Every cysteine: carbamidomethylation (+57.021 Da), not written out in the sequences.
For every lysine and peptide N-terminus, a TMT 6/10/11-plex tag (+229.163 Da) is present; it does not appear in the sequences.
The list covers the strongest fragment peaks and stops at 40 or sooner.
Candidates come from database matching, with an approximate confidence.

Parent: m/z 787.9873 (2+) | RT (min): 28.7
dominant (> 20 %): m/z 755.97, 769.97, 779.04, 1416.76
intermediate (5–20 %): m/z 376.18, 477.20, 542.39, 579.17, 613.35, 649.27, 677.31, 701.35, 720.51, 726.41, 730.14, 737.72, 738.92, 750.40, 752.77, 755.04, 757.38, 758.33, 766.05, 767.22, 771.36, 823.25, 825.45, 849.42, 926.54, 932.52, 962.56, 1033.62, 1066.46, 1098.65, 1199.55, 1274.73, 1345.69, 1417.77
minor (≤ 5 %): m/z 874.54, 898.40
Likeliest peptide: AAGIAIVTGDTK (secure, 99%)
PTMs: only the fixed ones; Molecular formula: C64[13C]8H125N15[15N]2O21; Calculated monoisotopic mass: 1573.9445 Da; Mass error: +9.9 ppm; Explained intensity: 36%; Backbone bonds with an ion: 8 of 11; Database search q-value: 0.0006; From protein: Carbamoyl dehydratase HypE (hypE, P24193); Position in protein: 122-133; Neutral mass: 1573.960 Da; Order taken from the database: A2-I4, G9-D10
Assigned peaks: [(376.18, "y1+"), (477.20, "y2+"), (542.39, "b4+"), (613.35, "b5+"), (649.27, "y4+"), (726.41, "b6+"), (750.40, "y5+"), (779.04, "p-H2O++"), (825.45, "b7+"), (849.42, "y6+"), (926.54, "b8+"), (962.56, "y7+"), (1033.62, "y8+"), (1098.65, "b10+"), (1199.55, "b11+"), (1274.73, "y11+")]

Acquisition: The material is from Escherichia coli. Conditions of this sample: strain: DH5-alpha; material: cell lysate digest; medium: LB broth. For digestion, trypsin was used. Fragment spectra were generated by CID and measured on Orbitrap Fusion. Low-resolution MS/MS; allow 0.5 m/z on fragment masses.